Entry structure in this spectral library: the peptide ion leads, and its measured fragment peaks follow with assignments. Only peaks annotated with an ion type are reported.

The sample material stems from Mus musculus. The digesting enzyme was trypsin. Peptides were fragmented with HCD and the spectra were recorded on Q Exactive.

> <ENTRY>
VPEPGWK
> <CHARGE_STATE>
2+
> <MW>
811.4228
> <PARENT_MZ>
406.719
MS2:
70.066/458 [imm(P)]
72.082/998 [imm(V)]
84.045/87 [imm(E-18)]
84.082/98 [imm(K-17)]
102.056/39 [imm(E)]
127.087/53 [int. PG-28]
129.103/239 [y1-18]
130.087/57 [y1-17]
147.113/106 [y1]
155.082/27 [int. PG]
159.092/49 [imm(W)]
169.134/103 [a2]
197.129/74 [b2]
199.108/189 [int. PE-28]
227.103/332 [int. PE]
244.138/19 [y4(2+)]
326.171/30 [b3]
333.193/44 [y2]
341.161/64 [int. PGW]
348.181/37 [y6-18(2+)]
357.185/999 [y6(2+)]
390.213/33 [y3]
487.268/520 [y4]
598.301/28 [y5-18]
616.312/19 [y5]
713.364/28 [y6]
Reliability: 0.99

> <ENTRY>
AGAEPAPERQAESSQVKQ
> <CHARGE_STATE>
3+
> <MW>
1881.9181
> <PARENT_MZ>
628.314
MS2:
130.051/37 [y1-17]
141.103/53 [int. PA-28]
147.077/59 [y1]
169.098/50 [int. PA]
173.092/39 [int. AE-28]
200.103/254 [b3]
201.088/154 [int. AE]
228.173/27 [int. VK]
258.111/84 [int. GAE]
275.172/124 [y2]
301.151/102 [a4]
329.146/151 [b4]
374.243/33 [y3]
429.717/12 [y8-18(2+)]
622.313/22 [precursor-18(3+)]
676.364/51 [y6]
685.340/29 [y12-17(2+)]
693.853/242 [y12(2+)]
729.373/75 [y13(2+)]
768.895/24 [y14-18(2+)]
769.388/86 [y14-17(2+)]
777.898/999 [y14(2+)]
833.409/45 [y15-18(2+)]
842.424/33 [y15(2+)]
842.922/44 [y15(2+) 13C]
877.941/13 [y16(2+)]
879.433/46 [b9]
906.448/39 [y17(2+)]
Reliability: 0.99

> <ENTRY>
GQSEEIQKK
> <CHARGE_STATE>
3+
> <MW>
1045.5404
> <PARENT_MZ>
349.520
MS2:
84.045/365 [imm(E-18)]
84.082/999 [imm(K-17)]
86.097/748 [imm(L/I)]
101.072/110 [imm(Q)]
101.108/89 [imm(K)]
102.056/254 [imm(E)]
129.103/981 [y1-18]
130.087/536 [y1-17]
147.113/847 [y1]
169.061/530 [b2-17]
186.088/369 [b2]
258.679/109 [y4(2+)]
275.208/247 [y2]
314.195/172 [y5-18(2+)]
323.201/97 [y5(2+)]
328.114/77 [int. SEE-18]
346.126/137 [int. SEE]
378.717/316 [y6-18(2+)]
385.257/134 [y3-18]
386.239/179 [y3-17]
387.723/93 [y6(2+)]
403.267/228 [y3]
431.238/843 [y7(2+)]
442.209/336 [b8-17(2+)]
486.754/682 [y8-17(2+)]
516.351/246 [y4]
627.385/90 [y5-18]
645.394/414 [y5]
Reliability: 0.99

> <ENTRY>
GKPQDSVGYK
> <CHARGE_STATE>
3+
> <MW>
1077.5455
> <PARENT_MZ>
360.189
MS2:
84.045/156 [imm(Q-17)]
84.082/472 [imm(K-17)]
88.040/40 [imm(D)]
129.103/999 [y1-18]
130.087/321 [y1-17]
136.076/183 [imm(Y)]
147.113/873 [y1]
169.098/42 [b2-17]
186.124/205 [b2]
310.177/105 [y2]
341.146/205 [int. PQD]
367.199/579 [y3]
428.180/76 [int. PQDS]
438.220/29 [y8-18(2+)]
438.711/41 [y8-17(2+)]
447.224/64 [y8(2+)]
466.268/193 [y4]
526.265/70 [b5]
553.302/104 [y5]
596.274/48 [b6-17]
613.297/79 [b6]
668.325/46 [y6]
Reliability: 0.99

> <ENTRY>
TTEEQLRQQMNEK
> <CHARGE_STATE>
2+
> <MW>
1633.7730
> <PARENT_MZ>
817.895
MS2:
129.103/374 [y1-18]
130.087/308 [y1-17]
147.113/444 [y1]
175.108/193 [a2]
185.092/169 [b2-18]
203.103/193 [b2]
231.099/58 [int. TE]
244.094/49 [int. NE]
258.146/313 [y2-18]
276.156/328 [y2]
314.135/179 [b3-18]
332.146/47 [b3]
373.173/203 [y3-17]
390.199/504 [y3]
461.187/67 [b4]
521.241/309 [y4]
557.779/89 [b9(2+)]
587.807/180 [y9(2+)]
589.248/139 [b5]
649.298/44 [y5]
652.323/372 [y10(2+)]
671.317/51 [b11-18(2+)]
680.317/87 [b11(2+)]
716.850/427 [y11(2+)]
744.840/262 [b12(2+)]
760.332/64 [y6-17]
767.374/219 [y12(2+)]
777.352/78 [y6]
808.892/601 [precursor-18(2+)]
809.384/999 [precursor-17(2+)]
858.434/307 [b7]
916.434/67 [y7-17]
933.461/289 [y7]
986.495/187 [b8]
1029.514/83 [y8-17]
1046.544/214 [y8]
1114.547/420 [b9]
1157.569/157 [y9-17]
1174.599/71 [y9]
1217.593/153 [a10]
1245.591/512 [b10]
1285.638/41 [y10-18]
1303.637/143 [y10]
1359.630/404 [b11]
1415.679/64 [y11-17]
1432.688/168 [y11]
1460.684/67 [a12]
1488.683/404 [b12]
Reliability: 0.99